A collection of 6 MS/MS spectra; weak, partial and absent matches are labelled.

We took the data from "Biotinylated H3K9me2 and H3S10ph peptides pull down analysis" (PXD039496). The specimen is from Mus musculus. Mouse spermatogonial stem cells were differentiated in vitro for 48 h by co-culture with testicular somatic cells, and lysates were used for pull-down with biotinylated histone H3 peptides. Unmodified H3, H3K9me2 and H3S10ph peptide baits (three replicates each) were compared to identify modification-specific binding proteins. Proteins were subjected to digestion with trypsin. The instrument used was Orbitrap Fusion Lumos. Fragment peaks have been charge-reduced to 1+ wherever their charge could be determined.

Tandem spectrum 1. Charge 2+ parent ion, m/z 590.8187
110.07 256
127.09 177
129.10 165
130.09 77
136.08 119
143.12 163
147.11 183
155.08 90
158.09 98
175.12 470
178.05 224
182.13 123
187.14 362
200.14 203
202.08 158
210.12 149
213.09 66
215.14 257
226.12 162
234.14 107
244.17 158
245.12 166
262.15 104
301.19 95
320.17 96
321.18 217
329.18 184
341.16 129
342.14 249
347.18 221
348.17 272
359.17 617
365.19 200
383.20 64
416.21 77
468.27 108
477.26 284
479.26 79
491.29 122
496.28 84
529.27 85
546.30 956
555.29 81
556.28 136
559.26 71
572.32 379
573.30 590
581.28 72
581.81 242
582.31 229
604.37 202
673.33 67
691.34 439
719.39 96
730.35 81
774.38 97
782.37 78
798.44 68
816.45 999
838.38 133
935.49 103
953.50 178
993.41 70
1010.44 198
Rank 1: QVHPDLGISSK (prob. 75%)
Labelled peaks:
110.07 256 immonium H
127.09 177 n/a
129.10 165 y1-H2O
130.09 77 y1-NH3
136.08 119 n/a
143.12 163 n/a
147.11 183 y1
155.08 90 n/a
158.09 98 n/a
175.12 470 n/a
178.05 224 n/a
182.13 123 n/a
187.14 362 n/a
200.14 203 a2
202.08 158 n/a
210.12 149 b2-H2O
213.09 66 n/a
215.14 257 n/a
226.12 162 n/a
234.14 107 y2
244.17 158 n/a
245.12 166 n/a
262.15 104 n/a
301.19 95 n/a
320.17 96 n/a
321.18 217 y3
329.18 184 n/a
341.16 129 n/a
342.14 249 n/a
347.18 221 b3-H2O
348.17 272 b3-NH3
359.17 617 n/a
365.19 200 b3
383.20 64 internal PDLG
416.21 77 n/a
468.27 108 n/a
477.26 284 y9(2+)
479.26 79 n/a
491.29 122 y5
496.28 84 n/a
529.27 85 n/a
546.30 956 n/a
555.29 81 n/a
556.28 136 n/a
559.26 71 b5-H2O
572.32 379 n/a
573.30 590 n/a
581.28 72 n/a
581.81 242 parent-H2O(2+)
582.31 229 parent-NH3(2+)
604.37 202 y6
673.33 67 b6-NH3
691.34 439 n/a
719.39 96 y7
730.35 81 b7-NH3
774.38 97 n/a
782.37 78 n/a
798.44 68 y8-H2O
816.45 999 y8
838.38 133 n/a
935.49 103 y9-H2O
953.50 178 y9
993.41 70 n/a
1010.44 198 n/a

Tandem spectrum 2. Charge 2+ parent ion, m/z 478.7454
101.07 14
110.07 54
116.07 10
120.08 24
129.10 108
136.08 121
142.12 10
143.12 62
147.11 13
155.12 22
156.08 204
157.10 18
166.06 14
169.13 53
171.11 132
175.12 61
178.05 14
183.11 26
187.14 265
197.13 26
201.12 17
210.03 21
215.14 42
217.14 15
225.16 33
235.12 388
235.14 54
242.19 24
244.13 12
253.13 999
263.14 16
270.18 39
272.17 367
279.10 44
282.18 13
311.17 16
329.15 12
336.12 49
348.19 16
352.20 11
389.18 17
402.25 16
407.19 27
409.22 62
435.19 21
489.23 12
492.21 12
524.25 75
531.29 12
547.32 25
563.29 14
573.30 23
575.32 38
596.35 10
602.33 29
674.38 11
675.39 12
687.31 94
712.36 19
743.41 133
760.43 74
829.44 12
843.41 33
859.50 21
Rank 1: LGVYDGVPH (prob. 99%)
Labelled peaks:
101.07 14 n/a
110.07 54 immonium H
116.07 10 n/a
120.08 24 n/a
129.10 108 internal GV-CO
136.08 121 immonium Y
142.12 10 n/a
143.12 62 a2
147.11 13 n/a
155.12 22 n/a
156.08 204 y1
157.10 18 internal GV
166.06 14 n/a
169.13 53 internal VP-CO
171.11 132 b2
175.12 61 n/a
178.05 14 n/a
183.11 26 n/a
187.14 265 n/a
197.13 26 internal VP
201.12 17 n/a
210.03 21 n/a
215.14 42 n/a
217.14 15 n/a
225.16 33 n/a
235.12 388 y2-H2O
235.14 54 internal VY-CO
242.19 24 a3
244.13 12 n/a
253.13 999 y2
263.14 16 internal VY
270.18 39 b3
272.17 367 n/a
279.10 44 internal YD
282.18 13 n/a
311.17 16 n/a
329.15 12 n/a
336.12 49 internal YDG
348.19 16 n/a
352.20 11 y3
389.18 17 n/a
402.25 16 n/a
407.19 27 n/a
409.22 62 y4
435.19 21 internal GVYD
489.23 12 n/a
492.21 12 n/a
524.25 75 y5
531.29 12 n/a
547.32 25 n/a
563.29 14 n/a
573.30 23 n/a
575.32 38 n/a
596.35 10 n/a
602.33 29 n/a
674.38 11 n/a
675.39 12 n/a
687.31 94 y6
712.36 19 n/a
743.41 133 n/a
760.43 74 n/a
829.44 12 n/a
843.41 33 y8
859.50 21 n/a

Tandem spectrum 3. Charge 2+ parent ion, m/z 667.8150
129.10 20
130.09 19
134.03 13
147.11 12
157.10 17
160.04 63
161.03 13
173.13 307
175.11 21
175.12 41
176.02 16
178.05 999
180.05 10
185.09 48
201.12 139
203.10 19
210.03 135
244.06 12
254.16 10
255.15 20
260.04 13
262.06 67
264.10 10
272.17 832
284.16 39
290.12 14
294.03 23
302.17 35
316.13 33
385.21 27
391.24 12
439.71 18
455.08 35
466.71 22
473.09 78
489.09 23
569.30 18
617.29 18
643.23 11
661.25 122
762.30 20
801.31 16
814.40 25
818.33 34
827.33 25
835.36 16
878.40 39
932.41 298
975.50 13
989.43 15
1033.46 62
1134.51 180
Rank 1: TVTTPW[Dioxidation]TEDPR (prob. 90%)
Labelled peaks:
129.10 20 n/a
130.09 19 n/a
134.03 13 n/a
147.11 12 n/a
157.10 17 n/a
160.04 63 n/a
161.03 13 n/a
173.13 307 a2
175.11 21 internal TT-CO
175.12 41 y1
176.02 16 n/a
178.05 999 n/a
180.05 10 n/a
185.09 48 internal TT-H2O
201.12 139 b2
203.10 19 internal TT
210.03 135 n/a
244.06 12 n/a
254.16 10 y2-H2O
255.15 20 y2-NH3
260.04 13 n/a
262.06 67 n/a
264.10 10 n/a
272.17 832 y2
284.16 39 b3-H2O
290.12 14 n/a
294.03 23 n/a
302.17 35 b3
316.13 33 internal PW[Dioxidation]
385.21 27 b4-H2O
391.24 12 n/a
439.71 18 n/a
455.08 35 n/a
466.71 22 y7(2+)
473.09 78 n/a
489.09 23 n/a
569.30 18 n/a
617.29 18 y5
643.23 11 n/a
661.25 122 internal PW[Dioxidation]TED
762.30 20 n/a
801.31 16 n/a
814.40 25 n/a
818.33 34 y6-NH3
827.33 25 n/a
835.36 16 y6
878.40 39 n/a
932.41 298 y7
975.50 13 n/a
989.43 15 n/a
1033.46 62 y8
1134.51 180 y9

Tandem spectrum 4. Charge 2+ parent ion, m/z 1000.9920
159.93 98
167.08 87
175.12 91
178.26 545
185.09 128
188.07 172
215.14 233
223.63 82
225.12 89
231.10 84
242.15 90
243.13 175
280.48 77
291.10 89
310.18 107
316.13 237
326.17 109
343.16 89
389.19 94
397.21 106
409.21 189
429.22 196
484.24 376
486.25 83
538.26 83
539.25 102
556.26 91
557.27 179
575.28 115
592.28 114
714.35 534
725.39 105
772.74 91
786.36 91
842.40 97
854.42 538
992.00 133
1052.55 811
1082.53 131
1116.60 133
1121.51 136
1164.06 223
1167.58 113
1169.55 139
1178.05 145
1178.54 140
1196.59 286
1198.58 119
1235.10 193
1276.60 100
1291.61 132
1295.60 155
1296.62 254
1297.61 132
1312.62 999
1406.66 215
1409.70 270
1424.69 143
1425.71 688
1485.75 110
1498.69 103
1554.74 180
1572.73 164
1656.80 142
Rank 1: PSMLYIEDPLQPGNDVGR (prob. 99%)
Labelled peaks:
159.93 98 n/a
167.08 87 b2-H2O
175.12 91 y1
178.26 545 n/a
185.09 128 b2
188.07 172 n/a
215.14 233 n/a
223.63 82 n/a
225.12 89 n/a
231.10 84 n/a
242.15 90 n/a
243.13 175 n/a
280.48 77 n/a
291.10 89 n/a
310.18 107 n/a
316.13 237 b3
326.17 109 internal DPL
343.16 89 n/a
389.19 94 n/a
397.21 106 n/a
409.21 189 n/a
429.22 196 b4
484.24 376 n/a
486.25 83 n/a
538.26 83 n/a
539.25 102 n/a
556.26 91 n/a
557.27 179 n/a
575.28 115 y11-H2O(2+)
592.28 114 b5
714.35 534 y7
725.39 105 n/a
772.74 91 n/a
786.36 91 n/a
842.40 97 y8
854.42 538 n/a
992.00 133 parent-H2O(2+)
1052.55 811 y10
1082.53 131 n/a
1116.60 133 n/a
1121.51 136 n/a
1164.06 223 n/a
1167.58 113 y11
1169.55 139 n/a
1178.05 145 n/a
1178.54 140 n/a
1196.59 286 n/a
1198.58 119 n/a
1235.10 193 n/a
1276.60 100 n/a
1291.61 132 n/a
1295.60 155 n/a
1296.62 254 y12
1297.61 132 n/a
1312.62 999 n/a
1406.66 215 n/a
1409.70 270 y13
1424.69 143 b13-NH3
1425.71 688 n/a
1485.75 110 n/a
1498.69 103 n/a
1554.74 180 y14-H2O
1572.73 164 n/a
1656.80 142 n/a

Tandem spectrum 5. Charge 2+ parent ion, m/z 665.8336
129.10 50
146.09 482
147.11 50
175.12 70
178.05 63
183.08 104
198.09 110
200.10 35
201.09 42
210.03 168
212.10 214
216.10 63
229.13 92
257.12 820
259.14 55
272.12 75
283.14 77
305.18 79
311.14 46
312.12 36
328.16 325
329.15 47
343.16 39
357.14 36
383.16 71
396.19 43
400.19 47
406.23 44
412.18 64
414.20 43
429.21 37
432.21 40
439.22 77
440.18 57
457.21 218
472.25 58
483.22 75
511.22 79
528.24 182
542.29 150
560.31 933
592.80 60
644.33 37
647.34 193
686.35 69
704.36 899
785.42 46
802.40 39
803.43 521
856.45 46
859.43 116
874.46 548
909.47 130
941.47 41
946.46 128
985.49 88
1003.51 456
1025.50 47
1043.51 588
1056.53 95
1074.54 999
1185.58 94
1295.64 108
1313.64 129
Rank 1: [Carbamidomethyl]-AQAEAVGSPGTSAK (prob. 60%)
Labelled peaks:
129.10 50 y1-H2O
146.09 482 n/a
147.11 50 y1
175.12 70 n/a
178.05 63 n/a
183.08 104 internal AE-H2O
198.09 110 n/a
200.10 35 internal QA
201.09 42 internal AE
210.03 168 n/a
212.10 214 n/a
216.10 63 n/a
229.13 92 a2
257.12 820 b2
259.14 55 n/a
272.12 75 internal AEA
283.14 77 n/a
305.18 79 y3
311.14 46 b3-NH3
312.12 36 n/a
328.16 325 b3
329.15 47 internal QAE
343.16 39 internal SPGT
357.14 36 n/a
383.16 71 n/a
396.19 43 n/a
400.19 47 internal QAEA
406.23 44 y4
412.18 64 n/a
414.20 43 internal PGTSA
429.21 37 a4
432.21 40 n/a
439.22 77 n/a
440.18 57 b4-NH3
457.21 218 b4
472.25 58 n/a
483.22 75 n/a
511.22 79 b5-NH3
528.24 182 b5
542.29 150 y6-H2O
560.31 933 y6
592.80 60 y13-H2O(2+)
644.33 37 n/a
647.34 193 y7
686.35 69 y8-H2O
704.36 899 y8
785.42 46 y9-H2O
802.40 39 n/a
803.43 521 y9
856.45 46 y10-H2O
859.43 116 n/a
874.46 548 y10
909.47 130 n/a
941.47 41 n/a
946.46 128 n/a
985.49 88 y11-H2O
1003.51 456 y11
1025.50 47 n/a
1043.51 588 n/a
1056.53 95 y12-H2O
1074.54 999 y12
1185.58 94 y13-NH3
1295.64 108 n/a
1313.64 129 n/a

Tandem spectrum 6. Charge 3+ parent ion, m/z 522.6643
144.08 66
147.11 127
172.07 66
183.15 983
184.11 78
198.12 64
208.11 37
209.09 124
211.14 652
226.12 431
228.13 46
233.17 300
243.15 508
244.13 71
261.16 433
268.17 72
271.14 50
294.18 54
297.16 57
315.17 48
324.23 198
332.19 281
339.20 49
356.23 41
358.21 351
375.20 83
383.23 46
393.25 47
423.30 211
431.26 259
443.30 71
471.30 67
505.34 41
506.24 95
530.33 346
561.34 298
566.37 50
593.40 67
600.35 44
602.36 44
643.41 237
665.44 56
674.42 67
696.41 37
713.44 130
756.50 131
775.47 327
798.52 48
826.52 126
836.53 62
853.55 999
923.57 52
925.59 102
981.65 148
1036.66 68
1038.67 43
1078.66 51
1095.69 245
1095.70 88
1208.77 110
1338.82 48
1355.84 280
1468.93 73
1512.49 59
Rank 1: PLFINKPLIVVANK (prob. 99%)
Labelled peaks:
144.08 66 n/a
147.11 127 y1
172.07 66 n/a
183.15 983 a2
184.11 78 n/a
198.12 64 n/a
208.11 37 n/a
209.09 124 n/a
211.14 652 b2
226.12 431 n/a
228.13 46 internal IN
233.17 300 n/a
243.15 508 y2-H2O
244.13 71 y2-NH3
261.16 433 y2
268.17 72 n/a
271.14 50 n/a
294.18 54 n/a
297.16 57 n/a
315.17 48 y3-NH3
324.23 198 internal PLI
332.19 281 y3
339.20 49 n/a
356.23 41 internal INK
358.21 351 b3
375.20 83 internal FIN
383.23 46 n/a
393.25 47 n/a
423.30 211 internal PLIV
431.26 259 y4
443.30 71 a4
471.30 67 b4
505.34 41 n/a
506.24 95 n/a
530.33 346 y5
561.34 298 n/a
566.37 50 n/a
593.40 67 internal PLIVVA
600.35 44 n/a
602.36 44 n/a
643.41 237 y6
665.44 56 n/a
674.42 67 n/a
696.41 37 b6-NH3
713.44 130 b6
756.50 131 y7
775.47 327 n/a
798.52 48 n/a
826.52 126 n/a
836.53 62 y8-NH3
853.55 999 y8
923.57 52 b8
925.59 102 n/a
981.65 148 y9
1036.66 68 b9
1038.67 43 n/a
1078.66 51 y10-NH3
1095.69 245 y10
1095.70 88 n/a
1208.77 110 y11
1338.82 48 y12-NH3
1355.84 280 y12
1468.93 73 y13
1512.49 59 n/a